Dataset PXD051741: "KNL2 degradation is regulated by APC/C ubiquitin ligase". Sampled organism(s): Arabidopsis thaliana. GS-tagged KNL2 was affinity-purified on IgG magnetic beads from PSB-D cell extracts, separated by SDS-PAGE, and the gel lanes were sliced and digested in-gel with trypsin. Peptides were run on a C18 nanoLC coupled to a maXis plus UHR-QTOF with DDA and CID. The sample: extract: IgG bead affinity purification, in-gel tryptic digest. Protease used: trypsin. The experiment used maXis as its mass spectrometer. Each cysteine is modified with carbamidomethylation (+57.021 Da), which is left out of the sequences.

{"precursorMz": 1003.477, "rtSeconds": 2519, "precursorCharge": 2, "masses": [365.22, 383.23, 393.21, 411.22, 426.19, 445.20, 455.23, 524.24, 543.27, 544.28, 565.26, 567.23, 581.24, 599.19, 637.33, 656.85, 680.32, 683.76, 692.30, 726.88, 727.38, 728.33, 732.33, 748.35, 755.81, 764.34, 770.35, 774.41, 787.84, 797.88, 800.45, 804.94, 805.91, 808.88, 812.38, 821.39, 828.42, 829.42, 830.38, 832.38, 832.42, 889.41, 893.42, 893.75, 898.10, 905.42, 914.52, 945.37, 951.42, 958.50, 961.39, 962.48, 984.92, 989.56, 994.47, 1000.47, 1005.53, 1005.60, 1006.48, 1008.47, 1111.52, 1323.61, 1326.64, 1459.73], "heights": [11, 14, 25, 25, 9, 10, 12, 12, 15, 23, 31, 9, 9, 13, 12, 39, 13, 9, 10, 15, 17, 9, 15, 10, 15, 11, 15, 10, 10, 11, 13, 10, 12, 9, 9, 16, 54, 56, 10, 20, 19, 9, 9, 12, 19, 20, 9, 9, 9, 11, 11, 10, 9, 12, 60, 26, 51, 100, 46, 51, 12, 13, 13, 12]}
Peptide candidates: {"EAVHSLSFETPQPSDFSK": "90%"}
Formula: C89H132N22O31; Theoretical neutral mass: 2004.9429 Da; Intensity explained: 19%; Bonds covered: 5 of 17; Precursor neutral mass: 2004.939 Da; Residues the ladder does not order: E1-S5, S7-E9, P11-Q12, P13-K18
Fragment matches:
| m/z | ion |
|---|---|
| 524.24 | b(5) |
| 565.26 | y(5)-H2O |
| 637.33 | b(6) |
| 680.32 | y(6) |
| 905.42 | y(8) |
| 994.47 | prec-H2O^2+ |
| 1000.47 | b(9) |
| 1006.48 | y(9) |
| 1326.64 | b(12) |